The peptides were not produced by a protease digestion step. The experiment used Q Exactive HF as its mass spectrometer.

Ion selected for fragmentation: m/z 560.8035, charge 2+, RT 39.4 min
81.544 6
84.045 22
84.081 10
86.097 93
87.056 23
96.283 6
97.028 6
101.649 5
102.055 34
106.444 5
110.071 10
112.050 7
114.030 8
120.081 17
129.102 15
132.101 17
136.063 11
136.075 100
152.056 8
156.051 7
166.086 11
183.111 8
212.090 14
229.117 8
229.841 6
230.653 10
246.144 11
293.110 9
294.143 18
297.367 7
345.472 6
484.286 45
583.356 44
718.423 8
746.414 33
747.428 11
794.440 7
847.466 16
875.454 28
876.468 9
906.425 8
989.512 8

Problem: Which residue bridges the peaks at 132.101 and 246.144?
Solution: The observed gap, 114.043, agrees with the residue mass of asparagine (N), 114.043.

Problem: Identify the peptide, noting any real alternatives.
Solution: RIVDVYENL
Confidence in the match: 98%

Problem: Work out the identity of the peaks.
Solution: 136.075 imm(Y), 86.097 imm(L/I), 484.286 b4, 583.356 b5, 102.055 imm(E), 746.414 b6, 875.454 b7, 87.056 imm(N), 84.045 imm(E-H2O), 132.101 y1, 847.466 a7, 246.144 y2, 293.110 int(YE), 989.512 b8, 718.423 a6, 229.117 y2-NH3

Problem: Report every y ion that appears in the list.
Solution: y1 and y2.